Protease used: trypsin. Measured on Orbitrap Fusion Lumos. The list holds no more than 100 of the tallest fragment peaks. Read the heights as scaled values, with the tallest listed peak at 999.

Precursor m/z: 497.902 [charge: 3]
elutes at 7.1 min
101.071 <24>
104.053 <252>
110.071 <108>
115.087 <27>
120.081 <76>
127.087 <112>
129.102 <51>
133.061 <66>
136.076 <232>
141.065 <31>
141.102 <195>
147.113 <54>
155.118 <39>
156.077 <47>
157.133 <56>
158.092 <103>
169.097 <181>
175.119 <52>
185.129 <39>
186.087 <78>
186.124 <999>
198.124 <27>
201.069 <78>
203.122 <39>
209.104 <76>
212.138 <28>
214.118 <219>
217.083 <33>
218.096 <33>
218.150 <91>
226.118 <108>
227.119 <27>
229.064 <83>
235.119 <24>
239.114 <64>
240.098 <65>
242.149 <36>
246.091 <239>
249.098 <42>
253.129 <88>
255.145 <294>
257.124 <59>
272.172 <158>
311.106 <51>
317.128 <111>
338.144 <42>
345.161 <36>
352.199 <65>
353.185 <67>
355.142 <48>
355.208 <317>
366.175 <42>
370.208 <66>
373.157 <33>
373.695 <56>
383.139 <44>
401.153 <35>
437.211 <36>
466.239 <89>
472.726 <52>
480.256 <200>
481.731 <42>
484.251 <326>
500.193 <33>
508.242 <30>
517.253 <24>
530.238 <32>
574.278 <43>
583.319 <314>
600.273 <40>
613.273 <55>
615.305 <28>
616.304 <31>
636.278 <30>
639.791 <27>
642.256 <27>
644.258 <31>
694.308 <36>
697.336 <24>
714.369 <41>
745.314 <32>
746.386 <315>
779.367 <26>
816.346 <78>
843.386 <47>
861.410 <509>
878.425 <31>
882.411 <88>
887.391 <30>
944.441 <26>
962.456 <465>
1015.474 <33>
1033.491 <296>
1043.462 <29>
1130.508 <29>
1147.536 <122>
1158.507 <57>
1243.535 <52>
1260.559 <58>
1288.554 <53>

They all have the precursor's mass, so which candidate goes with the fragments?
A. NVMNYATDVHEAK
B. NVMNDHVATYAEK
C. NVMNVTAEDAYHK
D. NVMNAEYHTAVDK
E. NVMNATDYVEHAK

Answer: E (NVMNATDYVEHAK).

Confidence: almost certain
Annotated peaks: 147.113 (y1); 218.150 (y2); 355.208 (y3); 484.251 (y4); 583.319 (y5); 746.386 (y6); 373.695 (y6^2); 861.410 (y7); 962.456 (y8); 481.731 (y8^2); 1033.491 (y9); 517.253 (y9^2); 1147.536 (y10); 574.278 (y10^2); 639.791 (y11^2); 214.118 (b2); 345.161 (b3); 530.238 (b5); 129.102 (y1-H2O); 466.239 (y4-H2O); 944.441 (y8-H2O); 472.726 (y8-H2O^2); 1015.474 (y9-H2O); 508.242 (y9-H2O^2); 1130.508 (y10-NH3); 1260.559 (y11-H2O); 613.273 (b6-H2O); 186.124 (a2); 158.092 (int. NA-CO); 186.087 (int. NA); 209.104 (int. HA); 217.083 (int. TD); 218.096 (int. MN-CO); 246.091 (int. MN); 317.128 (int. MNA); 338.144 (int. EHA); 366.175 (int. VEH); 437.211 (int. VEHA); 104.053 (immonium M); 110.071 (immonium H); 136.076 (immonium Y)